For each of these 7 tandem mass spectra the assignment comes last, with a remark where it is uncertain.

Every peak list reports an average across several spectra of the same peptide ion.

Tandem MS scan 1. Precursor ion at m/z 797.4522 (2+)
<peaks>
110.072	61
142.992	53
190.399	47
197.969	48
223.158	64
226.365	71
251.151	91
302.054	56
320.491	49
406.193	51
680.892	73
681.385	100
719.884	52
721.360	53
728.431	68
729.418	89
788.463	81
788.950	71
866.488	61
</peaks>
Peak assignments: y4 = 406.193, y7 +PII = 729.418, y8 +H = 866.488, b2 +HL = 251.151, b6 = 728.431, b12++ = 680.892, a2 = 223.158, prec-H2O++ = 788.463, prec-NH3++ = 788.950, imm H = 110.072, b12++ isotope = 681.385
What it could be:
1) HLAHLRHPIIGDSK: 90%

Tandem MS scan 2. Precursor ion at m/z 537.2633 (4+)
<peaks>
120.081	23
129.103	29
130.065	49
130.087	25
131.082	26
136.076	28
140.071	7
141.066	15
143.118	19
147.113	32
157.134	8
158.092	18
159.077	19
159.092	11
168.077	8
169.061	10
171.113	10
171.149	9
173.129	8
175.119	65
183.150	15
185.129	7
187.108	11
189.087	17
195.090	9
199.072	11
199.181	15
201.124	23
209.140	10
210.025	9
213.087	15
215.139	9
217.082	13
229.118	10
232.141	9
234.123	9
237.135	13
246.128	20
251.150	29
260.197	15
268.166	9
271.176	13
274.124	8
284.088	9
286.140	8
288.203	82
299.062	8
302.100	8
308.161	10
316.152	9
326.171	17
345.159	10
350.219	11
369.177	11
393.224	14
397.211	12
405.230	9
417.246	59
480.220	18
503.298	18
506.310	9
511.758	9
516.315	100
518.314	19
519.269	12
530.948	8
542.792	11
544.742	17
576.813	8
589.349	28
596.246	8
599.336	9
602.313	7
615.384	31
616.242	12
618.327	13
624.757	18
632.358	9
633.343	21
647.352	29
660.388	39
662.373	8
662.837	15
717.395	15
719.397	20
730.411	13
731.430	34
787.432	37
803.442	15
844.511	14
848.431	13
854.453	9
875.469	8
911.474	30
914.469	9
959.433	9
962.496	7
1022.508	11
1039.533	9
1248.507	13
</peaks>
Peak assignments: y1 +R = 175.119, b2 +HV = 237.135, b4 +GV = 393.224, b5 +L = 506.310, y1-NH3 = 158.092, a2 = 209.140, imm Y = 136.076, imm W = 159.092
What it could be:
1) HVGVLQGSTQEAYANETWR: 60%

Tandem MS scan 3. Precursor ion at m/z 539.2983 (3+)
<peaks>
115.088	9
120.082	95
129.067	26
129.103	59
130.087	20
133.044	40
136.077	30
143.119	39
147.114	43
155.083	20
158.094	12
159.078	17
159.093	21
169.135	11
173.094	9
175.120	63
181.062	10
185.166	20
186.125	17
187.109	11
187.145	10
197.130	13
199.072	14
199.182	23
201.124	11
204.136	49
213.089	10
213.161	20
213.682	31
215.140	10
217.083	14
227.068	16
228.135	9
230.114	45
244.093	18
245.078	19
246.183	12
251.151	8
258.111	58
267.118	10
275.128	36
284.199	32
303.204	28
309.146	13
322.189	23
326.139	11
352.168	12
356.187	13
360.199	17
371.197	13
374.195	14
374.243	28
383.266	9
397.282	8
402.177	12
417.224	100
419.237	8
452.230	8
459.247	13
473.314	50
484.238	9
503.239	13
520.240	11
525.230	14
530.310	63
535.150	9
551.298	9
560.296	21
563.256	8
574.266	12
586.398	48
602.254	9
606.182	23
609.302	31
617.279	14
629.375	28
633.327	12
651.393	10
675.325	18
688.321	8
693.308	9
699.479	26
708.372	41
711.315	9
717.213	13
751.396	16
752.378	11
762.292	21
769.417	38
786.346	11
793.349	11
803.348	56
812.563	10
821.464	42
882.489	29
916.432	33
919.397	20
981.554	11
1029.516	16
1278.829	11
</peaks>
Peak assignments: y1 +K = 147.114, y2 +G = 204.136, y3 +V = 303.204, y4 +A = 374.243, y5 +V = 473.314, y6 +I = 586.398, y7 +L = 699.479, y8 +L = 812.563, b2 +HH = 275.128, b3 +V = 374.195, b4 +E = 503.239, y1-H2O = 129.103, y1-NH3 = 130.087, y2-H2O = 186.125, y2-NH3 = 187.109, b3-H2O = 356.187
What it could be:
1) HHVEN(+0.98)ADLLIVAVGK: 99%

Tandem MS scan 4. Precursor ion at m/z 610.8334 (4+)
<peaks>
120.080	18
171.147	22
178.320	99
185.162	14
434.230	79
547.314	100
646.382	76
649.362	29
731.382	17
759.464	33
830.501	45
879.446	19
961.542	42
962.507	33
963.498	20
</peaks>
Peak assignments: y4 = 434.230, y5 +L = 547.314, y6 +V = 646.382, y7 +L = 759.464, y8 +A = 830.501, y9 +M = 961.542, b6 = 649.362, b8 +TE = 879.446, b14-H2O++ = 731.382
What it could be:
1) HTPTVLTETVADTLMALVLSTAR: 90%

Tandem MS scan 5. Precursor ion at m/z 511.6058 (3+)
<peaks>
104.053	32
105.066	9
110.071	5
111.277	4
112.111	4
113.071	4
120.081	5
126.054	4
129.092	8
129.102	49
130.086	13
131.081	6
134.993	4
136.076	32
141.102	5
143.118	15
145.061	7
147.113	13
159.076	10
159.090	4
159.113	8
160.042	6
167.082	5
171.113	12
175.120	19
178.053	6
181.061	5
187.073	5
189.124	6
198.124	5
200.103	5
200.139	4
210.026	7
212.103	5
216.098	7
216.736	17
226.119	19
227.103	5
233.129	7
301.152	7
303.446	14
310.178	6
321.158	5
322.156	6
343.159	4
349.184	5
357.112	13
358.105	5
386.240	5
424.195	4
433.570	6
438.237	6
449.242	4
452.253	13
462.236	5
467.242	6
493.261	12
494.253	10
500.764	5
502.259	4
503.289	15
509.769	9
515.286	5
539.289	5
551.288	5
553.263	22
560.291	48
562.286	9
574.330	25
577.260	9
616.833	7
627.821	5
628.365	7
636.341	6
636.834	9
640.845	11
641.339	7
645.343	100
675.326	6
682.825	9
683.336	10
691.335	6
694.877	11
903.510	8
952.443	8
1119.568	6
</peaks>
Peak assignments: y1 +R = 175.120, y5 = 503.289, y6 +A = 574.330, y9 +SNK = 903.510, y9++ = 452.253, y10++ +D = 509.769, y11 +T = 1119.568, y11++ = 560.291, y12++ +I = 616.833, y13++ +G = 645.343, y14++ +V = 694.877, b2 +GS = 145.061, b4 +VG = 301.152, b6 +IT = 515.286, y10-H2O++ = 500.764, y11-H2O++ = 551.288, y13-H2O++ = 636.341, y13-NH3++ = 636.834, b3-H2O = 226.119, AGA internal = 200.103, GAS internal = 216.098
What it could be:
1) GSVGITDSNKAGASLR: 99%

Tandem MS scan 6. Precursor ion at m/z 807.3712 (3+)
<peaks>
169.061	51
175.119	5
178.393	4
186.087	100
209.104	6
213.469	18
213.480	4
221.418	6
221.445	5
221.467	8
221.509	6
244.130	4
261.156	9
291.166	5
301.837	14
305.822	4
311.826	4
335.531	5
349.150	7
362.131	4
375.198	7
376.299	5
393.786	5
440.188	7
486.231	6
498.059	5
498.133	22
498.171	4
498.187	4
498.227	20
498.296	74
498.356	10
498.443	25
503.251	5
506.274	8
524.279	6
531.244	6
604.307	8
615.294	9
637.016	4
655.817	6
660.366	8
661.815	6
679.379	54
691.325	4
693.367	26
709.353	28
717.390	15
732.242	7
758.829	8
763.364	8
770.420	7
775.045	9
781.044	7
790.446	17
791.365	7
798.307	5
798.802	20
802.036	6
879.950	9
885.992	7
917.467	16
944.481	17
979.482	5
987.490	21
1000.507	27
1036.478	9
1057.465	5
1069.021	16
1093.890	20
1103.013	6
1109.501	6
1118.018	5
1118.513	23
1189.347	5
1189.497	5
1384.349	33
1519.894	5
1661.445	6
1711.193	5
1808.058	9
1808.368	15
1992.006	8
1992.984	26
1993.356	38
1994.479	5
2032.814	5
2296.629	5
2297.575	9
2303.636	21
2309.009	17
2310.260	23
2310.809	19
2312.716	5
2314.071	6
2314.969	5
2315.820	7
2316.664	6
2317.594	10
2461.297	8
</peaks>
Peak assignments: y2 +NK = 261.156, y3 +N = 375.198, y4 +Q = 503.251, y5 +T = 604.307, y6 +L = 717.390, y8 +EA = 917.467, y17++ = 1036.478, y17+++ = 691.325, y18++ +Y = 1118.018, b2 +GQ = 186.087, b3 +Y = 349.150, b9 = 1057.465, b11++ +HK = 661.815, y2-NH3 = 244.130, y4-NH3 = 486.231, y7-H2O = 770.420, y9-H3PO4 = 1000.507, y17-H3PO4++ = 987.490, y18-H3PO4++ = 1069.021, y18-NH3++ = 1109.501, b2-NH3 = 169.061
What it could be:
1) GQYSELQNHHKT(+79.97)EALTQNNK: 99%

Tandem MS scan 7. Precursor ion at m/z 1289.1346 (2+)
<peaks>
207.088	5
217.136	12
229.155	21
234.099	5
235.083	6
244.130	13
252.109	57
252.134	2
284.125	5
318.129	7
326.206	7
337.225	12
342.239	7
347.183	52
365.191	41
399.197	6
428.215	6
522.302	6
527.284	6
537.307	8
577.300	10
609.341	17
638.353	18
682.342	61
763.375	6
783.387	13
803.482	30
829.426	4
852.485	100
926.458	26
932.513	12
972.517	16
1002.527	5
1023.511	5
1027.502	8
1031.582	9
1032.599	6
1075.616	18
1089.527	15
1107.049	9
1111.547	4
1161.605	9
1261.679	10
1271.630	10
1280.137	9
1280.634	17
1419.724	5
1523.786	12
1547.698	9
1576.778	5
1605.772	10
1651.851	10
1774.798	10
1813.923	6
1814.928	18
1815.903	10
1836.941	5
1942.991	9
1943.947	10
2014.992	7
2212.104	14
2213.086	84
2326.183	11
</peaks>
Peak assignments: y4 = 522.302, y7 +PAL = 803.482, y8 +E = 932.513, y9 +V = 1031.582, y11 +TE = 1261.679, y13 +N(+0.98)F = 1523.786, y14 +Q = 1651.851, y15 +Y = 1814.928, y16 +E = 1943.947, y17 +A = 2014.992, y19 +PT = 2213.086, y19++ = 1107.049, y20 +I = 2326.183, b2 +HN = 252.109, b3 +I = 365.191, b7 = 763.375, b8 +Y = 926.458, b15 = 1774.798, b2-H2O = 234.099, b2-NH3 = 235.083, b3-H2O = 347.183, prec-H2O++ = 1280.137, prec-NH3++ = 1280.634, y9 isotope = 1032.599, y15 isotope = 1815.903
What it could be:
1) HNIPTAEYQN(+0.98)FTEVEPALAYLR: 99%

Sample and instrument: The sample derives from Escherichia coli. Spectra were acquired by HCD fragmentation.